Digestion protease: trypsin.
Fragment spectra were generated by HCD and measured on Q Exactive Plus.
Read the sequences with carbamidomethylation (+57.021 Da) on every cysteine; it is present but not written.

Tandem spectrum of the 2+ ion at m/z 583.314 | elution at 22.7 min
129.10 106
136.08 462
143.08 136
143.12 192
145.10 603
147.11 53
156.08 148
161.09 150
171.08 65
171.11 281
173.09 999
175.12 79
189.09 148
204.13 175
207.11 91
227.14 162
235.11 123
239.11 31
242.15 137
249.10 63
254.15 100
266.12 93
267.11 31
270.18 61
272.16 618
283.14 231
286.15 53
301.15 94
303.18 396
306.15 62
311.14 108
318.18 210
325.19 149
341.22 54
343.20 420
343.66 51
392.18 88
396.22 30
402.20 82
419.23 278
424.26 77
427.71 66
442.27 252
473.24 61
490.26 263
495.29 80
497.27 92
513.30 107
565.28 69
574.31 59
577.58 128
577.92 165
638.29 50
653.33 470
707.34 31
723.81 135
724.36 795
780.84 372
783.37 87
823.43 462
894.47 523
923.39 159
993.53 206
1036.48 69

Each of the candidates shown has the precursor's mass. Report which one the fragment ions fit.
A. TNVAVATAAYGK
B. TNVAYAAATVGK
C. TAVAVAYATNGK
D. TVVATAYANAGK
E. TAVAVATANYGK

TAVAVAYATNGK (C).

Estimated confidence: 0.99
Ions assigned:
- 147.11: y1
- 204.13: y2
- 318.18: y3
- 419.23: y4
- 490.26: y5
- 653.33: y6
- 724.36: y7
- 823.43: y8
- 894.47: y9
- 993.53: y10
- 497.27: y10++
- 173.09: b2
- 272.16: b3
- 343.20: b4
- 442.27: b5
- 513.30: b6
- 129.10: y1-H2O
- 301.15: y3-NH3
- 402.20: y4-NH3
- 473.24: y5-NH3
- 707.34: y7-NH3
- 254.15: b3-H2O
- 325.19: b4-H2O
- 424.26: b5-H2O
- 495.29: b6-H2O
- 145.10: a2
- 574.31: p-H2O++
- 143.12: internal AV-CO
- 171.11: internal AV
- 207.11: internal AY-CO
- 235.11: internal AY
- 242.15: internal AVA
- 270.18: internal VAV
- 306.15: internal AYA
- 341.22: internal AVAV
- 136.08: imm(Y)